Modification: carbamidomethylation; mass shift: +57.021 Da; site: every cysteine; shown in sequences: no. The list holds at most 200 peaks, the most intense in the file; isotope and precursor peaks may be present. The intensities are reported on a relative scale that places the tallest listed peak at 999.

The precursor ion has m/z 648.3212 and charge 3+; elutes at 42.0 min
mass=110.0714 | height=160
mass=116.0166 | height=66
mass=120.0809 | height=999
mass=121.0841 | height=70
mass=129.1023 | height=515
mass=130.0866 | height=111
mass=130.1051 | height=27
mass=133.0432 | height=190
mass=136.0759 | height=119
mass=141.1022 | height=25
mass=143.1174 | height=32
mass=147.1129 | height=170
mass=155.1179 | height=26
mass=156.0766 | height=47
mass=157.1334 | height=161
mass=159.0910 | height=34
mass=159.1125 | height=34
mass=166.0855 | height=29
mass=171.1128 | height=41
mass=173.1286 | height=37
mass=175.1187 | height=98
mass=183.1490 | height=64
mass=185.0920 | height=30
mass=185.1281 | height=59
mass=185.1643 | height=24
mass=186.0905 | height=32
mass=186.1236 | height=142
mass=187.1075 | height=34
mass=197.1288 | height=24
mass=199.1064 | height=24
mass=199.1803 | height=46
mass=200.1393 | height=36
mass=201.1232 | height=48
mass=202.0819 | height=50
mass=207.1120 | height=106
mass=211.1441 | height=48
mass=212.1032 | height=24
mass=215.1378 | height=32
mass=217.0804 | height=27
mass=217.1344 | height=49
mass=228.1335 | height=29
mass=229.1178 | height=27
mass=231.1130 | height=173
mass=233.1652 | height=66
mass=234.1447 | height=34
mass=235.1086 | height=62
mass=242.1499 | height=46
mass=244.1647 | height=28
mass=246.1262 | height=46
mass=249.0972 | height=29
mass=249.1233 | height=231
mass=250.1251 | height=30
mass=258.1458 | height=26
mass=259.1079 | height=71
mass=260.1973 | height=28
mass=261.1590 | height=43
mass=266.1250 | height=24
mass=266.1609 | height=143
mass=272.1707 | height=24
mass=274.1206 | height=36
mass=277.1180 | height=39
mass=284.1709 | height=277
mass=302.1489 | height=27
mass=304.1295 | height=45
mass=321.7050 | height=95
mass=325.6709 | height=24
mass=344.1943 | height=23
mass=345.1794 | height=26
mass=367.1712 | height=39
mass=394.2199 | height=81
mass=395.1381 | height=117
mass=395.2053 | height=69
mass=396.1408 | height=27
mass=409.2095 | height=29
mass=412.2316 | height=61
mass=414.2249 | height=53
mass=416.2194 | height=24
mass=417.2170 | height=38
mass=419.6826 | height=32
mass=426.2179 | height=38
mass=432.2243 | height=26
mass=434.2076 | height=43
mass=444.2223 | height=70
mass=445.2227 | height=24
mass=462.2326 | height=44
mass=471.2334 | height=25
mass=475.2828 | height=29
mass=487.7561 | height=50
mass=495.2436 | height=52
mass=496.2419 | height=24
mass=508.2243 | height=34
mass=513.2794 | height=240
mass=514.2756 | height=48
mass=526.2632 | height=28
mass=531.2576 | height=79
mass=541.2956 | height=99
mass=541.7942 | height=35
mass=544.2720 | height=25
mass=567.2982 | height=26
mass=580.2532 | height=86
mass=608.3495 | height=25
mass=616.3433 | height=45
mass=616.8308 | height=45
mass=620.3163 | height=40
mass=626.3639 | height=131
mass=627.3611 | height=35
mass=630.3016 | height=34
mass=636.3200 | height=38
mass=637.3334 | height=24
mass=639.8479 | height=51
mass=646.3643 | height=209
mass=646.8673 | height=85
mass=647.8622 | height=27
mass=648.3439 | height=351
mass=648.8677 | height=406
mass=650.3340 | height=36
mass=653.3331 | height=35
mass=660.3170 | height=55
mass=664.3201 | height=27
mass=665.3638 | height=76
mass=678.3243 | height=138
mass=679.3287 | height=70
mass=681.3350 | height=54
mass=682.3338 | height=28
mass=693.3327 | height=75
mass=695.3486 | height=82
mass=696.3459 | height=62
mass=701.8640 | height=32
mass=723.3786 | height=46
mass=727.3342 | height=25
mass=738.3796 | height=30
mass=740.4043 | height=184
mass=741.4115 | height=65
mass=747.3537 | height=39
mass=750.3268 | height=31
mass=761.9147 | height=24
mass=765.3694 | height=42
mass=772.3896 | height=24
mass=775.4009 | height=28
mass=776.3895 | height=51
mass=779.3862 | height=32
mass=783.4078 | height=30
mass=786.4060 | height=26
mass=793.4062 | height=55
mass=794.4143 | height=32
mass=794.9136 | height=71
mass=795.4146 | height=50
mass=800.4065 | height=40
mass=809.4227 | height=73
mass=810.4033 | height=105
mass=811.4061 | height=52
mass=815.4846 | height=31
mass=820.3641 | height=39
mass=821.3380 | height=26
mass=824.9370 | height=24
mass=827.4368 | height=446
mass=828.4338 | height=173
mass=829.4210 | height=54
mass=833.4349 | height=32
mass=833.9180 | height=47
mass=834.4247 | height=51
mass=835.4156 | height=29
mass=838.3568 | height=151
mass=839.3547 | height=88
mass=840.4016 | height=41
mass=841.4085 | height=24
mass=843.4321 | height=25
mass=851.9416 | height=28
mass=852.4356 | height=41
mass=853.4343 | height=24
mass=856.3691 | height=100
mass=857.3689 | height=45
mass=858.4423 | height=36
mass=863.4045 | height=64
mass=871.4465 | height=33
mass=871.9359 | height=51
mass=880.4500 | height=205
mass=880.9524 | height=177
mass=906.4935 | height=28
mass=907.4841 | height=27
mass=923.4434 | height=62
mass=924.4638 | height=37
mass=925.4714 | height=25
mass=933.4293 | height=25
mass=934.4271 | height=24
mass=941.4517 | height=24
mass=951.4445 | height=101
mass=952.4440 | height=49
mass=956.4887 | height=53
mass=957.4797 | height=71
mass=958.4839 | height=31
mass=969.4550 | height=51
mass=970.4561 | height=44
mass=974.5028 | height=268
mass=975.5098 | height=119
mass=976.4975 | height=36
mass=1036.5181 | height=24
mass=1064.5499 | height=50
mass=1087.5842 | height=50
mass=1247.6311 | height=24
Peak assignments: Imm-F (120.0809) | y1-H2O (129.1023) | y7 (827.4368) | y2 (284.1709) | y8 (974.5028) | y4 (513.2794) | a2 (249.1233) | Imm-C(cam) (133.0432) | y6 (740.4043) | y7 M+1 (828.4338) | y1 (147.1129) | Imm-H (110.0714) | b7-H2O (838.3568) | y2-H2O (266.1609) | int GK (186.1236) | b6-H2O (678.3243) | y5 (626.3639) | y8 M+1 (975.5098) | int SFC (395.1381) | y1-NH3 (130.0866) | int SF-CO (207.1120) | y7-NH3 (810.4033) | b8-H2O (951.4445) | b7 (856.3691) | b7-H2O M+1 (839.3547) | y3-H2O (394.2199) | b5-H2O (531.2576) | y7-H2O (809.4227) | b2-H2O (259.1079) | y8-NH3 (957.4797) | b6-H2O M+1 (679.3287) | Imm-F M+1 (121.0841) | b4-H2O (444.2223) | y3-NH3 (395.2053) | int IF-CO (233.1652) | y6 M+1 (741.4115) | int SF (235.1086) | y3 (412.2316) | y8-H2O (956.4887) | y7²⁺ (414.2249) | y7-NH3 M+1 (811.4061) | y14²⁺ M+1 (834.4247) | b8 (969.4550) | y9 (1087.5842) | y8²⁺ (487.7561) | int SN (202.0819) | b8-H2O M+1 (952.4440) | y14²⁺ (833.9180) | int CI-CO (246.1262) | y6-NH3 (723.3786) | b7 M+1 (857.3689) | b4 (462.2326) | b8 M+1 (970.4561) | int IF (261.1590) | int TQH (367.1712) | b2 (277.1180) | int CI (274.1206) | int NL-CO (200.1393) | int SFCI (508.2243) | int LT (215.1378) | b7-H2O²⁺ (419.6826) | y8-NH3 M+1 (958.4839) | a2 M+1 (250.1251) | int NL (228.1335) | int SFC M+1 (396.1408) | y1-H2O M+1 (130.1051) | y5-H2O (608.3495) | int QH (266.1250) | b4-H2O M+1 (445.2227) | y10 (1247.6311) | a8 (941.4517) | int LT-H2O (197.1288)
Peptide: EFGKSFCIFSNLTQHK
Match confidence: confident, 99%
Theoretical neutral mass: 1941.9407 Da | Explained intensity: 54% | Cleavages seen: 12 of 15 | Measured neutral mass: 1941.942 Da

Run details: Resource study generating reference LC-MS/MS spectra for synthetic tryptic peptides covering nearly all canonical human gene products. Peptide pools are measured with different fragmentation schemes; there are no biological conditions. Experimental condition: run type: standard. Note that fragmentation was by HCD. The sample consists of synthetic peptides.